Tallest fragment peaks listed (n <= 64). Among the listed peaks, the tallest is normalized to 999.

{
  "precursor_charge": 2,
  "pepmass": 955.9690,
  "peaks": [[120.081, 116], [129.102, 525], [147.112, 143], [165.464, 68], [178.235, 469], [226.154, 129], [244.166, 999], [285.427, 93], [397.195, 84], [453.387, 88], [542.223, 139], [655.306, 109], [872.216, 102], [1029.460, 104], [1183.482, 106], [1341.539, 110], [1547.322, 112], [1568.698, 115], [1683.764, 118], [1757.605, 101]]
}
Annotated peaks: imm F = 120.081, y1-H2O = 129.102, y1 = 147.112, y2-H2O = 226.154, y2 = 244.166, int PNSNE = 542.223, int PNSNEI = 655.306, y8 = 1029.460, b13 = 1568.698, y14 = 1683.764
Best hit: VKPNSNEISEYC[Carbamidomethyl]FVPK
Posterior probability: 0.90
Modified residues: carbamidomethylation on C12 | Elemental formula: C85H131N21O27S | Theoretical neutral mass: 1909.9244 Da | Precursor mass error: -0.5 ppm | Intensity explained: 65% | Cleavages seen: 5 of 15 | Precursor neutral mass: 1909.923 Da

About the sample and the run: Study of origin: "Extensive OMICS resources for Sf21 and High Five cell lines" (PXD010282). The study covers Spodoptera frugiperda and Trichoplusia ni. Experimental condition: strain: High Five; material: cells; extract: tryptic peptides, high pH reversed-phase prefractionated; method: MaxQuant Andromeda peak list, HCD FTMS. The proteins had been digested by trypsin. Fragment m/z values are singly charged equivalents where a charge could be assigned, and as recorded otherwise.